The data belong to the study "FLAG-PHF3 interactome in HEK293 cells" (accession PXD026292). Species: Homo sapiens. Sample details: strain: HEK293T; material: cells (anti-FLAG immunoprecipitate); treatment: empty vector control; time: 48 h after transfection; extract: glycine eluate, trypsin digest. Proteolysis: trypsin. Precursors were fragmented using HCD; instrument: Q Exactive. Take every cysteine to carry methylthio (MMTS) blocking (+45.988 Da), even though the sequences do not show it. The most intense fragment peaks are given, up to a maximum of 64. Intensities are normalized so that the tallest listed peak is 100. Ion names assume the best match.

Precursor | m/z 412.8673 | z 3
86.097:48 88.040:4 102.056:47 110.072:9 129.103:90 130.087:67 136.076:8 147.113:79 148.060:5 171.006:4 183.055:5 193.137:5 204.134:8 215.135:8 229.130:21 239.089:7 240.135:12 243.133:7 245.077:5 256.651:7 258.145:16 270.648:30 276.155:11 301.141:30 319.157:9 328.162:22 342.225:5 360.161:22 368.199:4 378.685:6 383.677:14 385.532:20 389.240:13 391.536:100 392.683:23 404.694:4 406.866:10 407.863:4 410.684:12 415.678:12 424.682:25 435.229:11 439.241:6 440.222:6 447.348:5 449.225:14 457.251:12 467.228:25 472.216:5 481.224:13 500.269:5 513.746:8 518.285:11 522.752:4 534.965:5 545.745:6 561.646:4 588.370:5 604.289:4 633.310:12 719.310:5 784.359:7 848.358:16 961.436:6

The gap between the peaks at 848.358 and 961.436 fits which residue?
Gap: 113.078 | Match: leucine or isoleucine (L/I) | Residue mass: 113.084

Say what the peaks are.
147.113 = y1 +K | 276.155 = y2 +E | 389.240 = y3 +L | 518.285 = y4 +E | 633.310 = y5 +D | 342.225 = b3 +RKG | 457.251 = b4 +D | 229.130 = b4²⁺ | 604.289 = b5 +M(ox) | 719.310 = b6 +D | 360.161 = b6²⁺ | 848.358 = b7 +E | 424.682 = b7²⁺ | 961.436 = b8 +L | 481.224 = b8²⁺ | 545.745 = b9²⁺ +E | 129.103 = y1-H2O | 130.087 = y1-NH3 | 258.145 = y2-H2O | 500.269 = y4-H2O | 439.241 = b4-H2O | 440.222 = b4-NH3 | 784.359 = b7-CH4SO | 415.678 = b7-H2O²⁺ | 472.216 = b8-H2O²⁺ | 391.536 = precursor-CH4SO³⁺ | 406.866 = precursor-H2O³⁺ | 243.133 = internal EL | 245.077 = internal DE | 86.097 = imm L/I | 88.040 = imm D | 102.056 = imm E

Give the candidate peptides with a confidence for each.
{"RKGDM(ox)DELEK": "99%"}

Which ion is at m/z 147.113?
m/z 147.113: y1, the last residue (K), charge 1+.